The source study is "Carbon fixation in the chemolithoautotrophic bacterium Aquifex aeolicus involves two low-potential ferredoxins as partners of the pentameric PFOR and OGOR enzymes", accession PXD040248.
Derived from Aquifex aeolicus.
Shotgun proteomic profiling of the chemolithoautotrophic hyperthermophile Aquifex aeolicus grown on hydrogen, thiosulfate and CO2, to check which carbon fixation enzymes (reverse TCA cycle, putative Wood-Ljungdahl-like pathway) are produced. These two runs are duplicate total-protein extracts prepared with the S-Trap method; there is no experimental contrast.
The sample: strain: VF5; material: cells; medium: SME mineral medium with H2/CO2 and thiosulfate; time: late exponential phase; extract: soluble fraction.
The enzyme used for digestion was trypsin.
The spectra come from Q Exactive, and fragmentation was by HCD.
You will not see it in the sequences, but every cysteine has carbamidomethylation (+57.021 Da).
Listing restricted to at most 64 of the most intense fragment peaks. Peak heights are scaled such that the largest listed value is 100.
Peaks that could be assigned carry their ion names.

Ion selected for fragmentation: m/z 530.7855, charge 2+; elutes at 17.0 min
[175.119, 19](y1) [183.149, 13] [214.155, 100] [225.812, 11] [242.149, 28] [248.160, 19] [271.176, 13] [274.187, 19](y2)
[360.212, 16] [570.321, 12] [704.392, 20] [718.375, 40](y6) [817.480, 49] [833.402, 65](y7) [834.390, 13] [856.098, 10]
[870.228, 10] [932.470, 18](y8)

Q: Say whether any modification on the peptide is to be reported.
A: Modifications to report: none.

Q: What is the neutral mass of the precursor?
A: Taking the proton mass 1.00728 off the m/z and then multiplying by 2 gives 1059.556 Da.

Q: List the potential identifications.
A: KVDSEVEVR (prob. 99%)

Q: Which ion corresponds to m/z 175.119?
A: The signal at m/z 175.119 corresponds to y1, namely the last residue (R), charge 1+.

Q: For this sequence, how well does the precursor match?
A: The computed m/z is 530.7853; the error is therefore +0.4 ppm.